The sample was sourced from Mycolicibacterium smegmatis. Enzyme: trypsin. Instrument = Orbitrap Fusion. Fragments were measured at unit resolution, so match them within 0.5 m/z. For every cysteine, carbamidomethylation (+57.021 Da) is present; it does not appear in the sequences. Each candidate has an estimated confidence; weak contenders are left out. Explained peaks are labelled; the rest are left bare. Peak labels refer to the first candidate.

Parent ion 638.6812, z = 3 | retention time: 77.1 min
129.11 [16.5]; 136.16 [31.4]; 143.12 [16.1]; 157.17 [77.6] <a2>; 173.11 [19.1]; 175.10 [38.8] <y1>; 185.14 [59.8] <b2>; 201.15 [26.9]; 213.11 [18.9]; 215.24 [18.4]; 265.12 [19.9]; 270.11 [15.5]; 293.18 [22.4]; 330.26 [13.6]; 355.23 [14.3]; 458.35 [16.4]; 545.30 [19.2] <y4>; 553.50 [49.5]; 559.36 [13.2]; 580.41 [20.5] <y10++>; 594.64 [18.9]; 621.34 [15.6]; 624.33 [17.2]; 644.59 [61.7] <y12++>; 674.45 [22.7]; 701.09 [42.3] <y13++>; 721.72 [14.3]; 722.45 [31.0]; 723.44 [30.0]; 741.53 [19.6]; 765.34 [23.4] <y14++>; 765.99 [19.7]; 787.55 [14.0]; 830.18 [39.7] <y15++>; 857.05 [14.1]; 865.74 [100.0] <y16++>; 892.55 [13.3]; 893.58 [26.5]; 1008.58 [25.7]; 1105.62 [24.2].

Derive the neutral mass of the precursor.
Using (m/z − 1.00728) × 3, the mass is 1913.022 Da.

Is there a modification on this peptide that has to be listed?
No, none.

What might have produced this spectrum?
ALAEELGAVVISTDDVRR (confidence 99%)

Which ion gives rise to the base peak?
The identity of the m/z 865.74 peak is y16++: the last 16 residues (AEELGAVVISTDDVRR), charge 2+.